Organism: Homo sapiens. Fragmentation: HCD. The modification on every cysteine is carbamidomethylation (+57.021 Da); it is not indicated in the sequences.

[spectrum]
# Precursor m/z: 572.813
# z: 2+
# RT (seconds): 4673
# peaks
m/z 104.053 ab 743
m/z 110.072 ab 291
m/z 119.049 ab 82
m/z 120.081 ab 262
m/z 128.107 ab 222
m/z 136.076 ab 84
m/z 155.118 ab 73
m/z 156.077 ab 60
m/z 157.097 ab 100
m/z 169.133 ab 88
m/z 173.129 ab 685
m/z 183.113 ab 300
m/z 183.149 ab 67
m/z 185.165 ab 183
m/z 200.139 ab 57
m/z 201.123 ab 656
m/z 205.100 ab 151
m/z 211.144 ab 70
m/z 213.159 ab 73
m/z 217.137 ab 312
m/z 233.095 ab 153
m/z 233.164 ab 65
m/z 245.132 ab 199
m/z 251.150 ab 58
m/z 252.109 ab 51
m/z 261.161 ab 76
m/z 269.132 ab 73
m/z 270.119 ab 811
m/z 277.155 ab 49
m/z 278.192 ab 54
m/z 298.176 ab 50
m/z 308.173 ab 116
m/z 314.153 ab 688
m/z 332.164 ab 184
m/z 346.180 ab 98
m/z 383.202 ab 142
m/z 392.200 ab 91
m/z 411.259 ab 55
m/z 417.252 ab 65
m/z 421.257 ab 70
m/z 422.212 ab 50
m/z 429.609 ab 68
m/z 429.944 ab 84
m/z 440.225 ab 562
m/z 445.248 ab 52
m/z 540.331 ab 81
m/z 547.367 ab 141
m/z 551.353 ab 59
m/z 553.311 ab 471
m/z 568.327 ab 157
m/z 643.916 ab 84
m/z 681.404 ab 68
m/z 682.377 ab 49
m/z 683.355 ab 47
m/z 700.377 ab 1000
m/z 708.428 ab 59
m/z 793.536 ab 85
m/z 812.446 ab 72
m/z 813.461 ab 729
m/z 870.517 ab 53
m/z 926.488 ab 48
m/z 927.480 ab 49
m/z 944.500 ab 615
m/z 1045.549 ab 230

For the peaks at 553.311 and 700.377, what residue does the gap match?
It works out to 147.066, which fits phenylalanine (F) (residue mass 147.068).

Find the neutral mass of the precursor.
Using (m/z − 1.00728) × 2, the mass is 1143.611 Da.

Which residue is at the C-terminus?
Asparagine, symbol N.

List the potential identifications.
VTMLFLGLHN
Certainty: near certain

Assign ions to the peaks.
y2 270.12 | y3 383.20 | y4 440.23 | y5 553.31 | y5++ 277.16 | y6 700.38 | y7 813.46 | y8 944.50 | y9 1045.55 | b2 201.12 | b3 332.16 | b4 445.25 | y2-H2O 252.11 | y4-H2O 422.21 | y6-NH3 683.36 | y8-NH3 927.48 | b2-H2O 183.11 | b3-H2O 314.15 | a2 173.13 | a4 417.25 | internal-TM-CO 205.10 | internal-ML-CO 217.14 | internal-TM 233.10 | internal-LF-CO 233.16 | internal-ML 245.13 | internal-LH 251.15 | internal-LF 261.16 | internal-GLH 308.17 | internal-TML 346.18 | internal-MLF 392.20 | internal-LGLH 421.26 | imm(M) 104.05 | imm(H) 110.07 | imm(F) 120.08